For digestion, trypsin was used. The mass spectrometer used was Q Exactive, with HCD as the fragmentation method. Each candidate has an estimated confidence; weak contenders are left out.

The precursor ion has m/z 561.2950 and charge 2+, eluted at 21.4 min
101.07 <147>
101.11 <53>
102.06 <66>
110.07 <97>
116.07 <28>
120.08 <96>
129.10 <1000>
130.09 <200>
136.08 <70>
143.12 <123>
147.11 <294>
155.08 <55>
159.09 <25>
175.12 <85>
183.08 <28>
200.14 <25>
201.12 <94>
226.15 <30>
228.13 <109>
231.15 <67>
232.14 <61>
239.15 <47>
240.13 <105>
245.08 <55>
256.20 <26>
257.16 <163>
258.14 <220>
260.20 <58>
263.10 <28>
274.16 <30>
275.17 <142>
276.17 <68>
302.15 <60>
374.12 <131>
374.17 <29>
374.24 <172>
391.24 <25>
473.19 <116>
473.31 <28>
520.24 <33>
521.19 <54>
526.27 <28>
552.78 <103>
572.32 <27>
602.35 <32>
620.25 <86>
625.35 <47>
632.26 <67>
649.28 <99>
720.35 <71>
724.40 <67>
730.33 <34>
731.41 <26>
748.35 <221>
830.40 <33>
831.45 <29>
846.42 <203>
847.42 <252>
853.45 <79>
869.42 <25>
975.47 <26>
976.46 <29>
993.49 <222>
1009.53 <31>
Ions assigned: y1-H2O = 129.10 | y1 = 147.11 | b7 = 847.42 | y8 = 993.49 | b6 = 748.35 | y2-NH3 = 258.14 | y7 = 846.42 | y1-NH3 = 130.09 | y3 = 374.24 | y2-H2O = 257.16 | immonium Q = 101.07 | y2 = 275.17 | DEE internal = 374.12 | DEEV internal = 473.19 | VQ internal = 228.13 | parent-NH3^2 = 552.78 | b5 = 649.28 | immonium F = 120.08 | a6 = 720.35 | b2 = 276.17 | b5-NH3 = 632.26 | immonium E = 102.06 | DE internal = 245.08 | FDEE internal = 521.19 | a1 = 101.11 | b6-H2O = 730.33 | b4 = 520.24 | b7-NH3 = 830.40 | y5 = 602.35 | b3-NH3 = 374.17 | y8-NH3 = 976.46 | FD internal = 263.10 | y4 = 473.31 | y6 = 731.41 | b8 = 975.47 | VQ-CO internal = 200.14
Putative peptide: KFDEEVVQK
Conf.: confident
Modified residues: none; Precursor error: -0.9 ppm; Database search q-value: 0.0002; Order taken from the database: none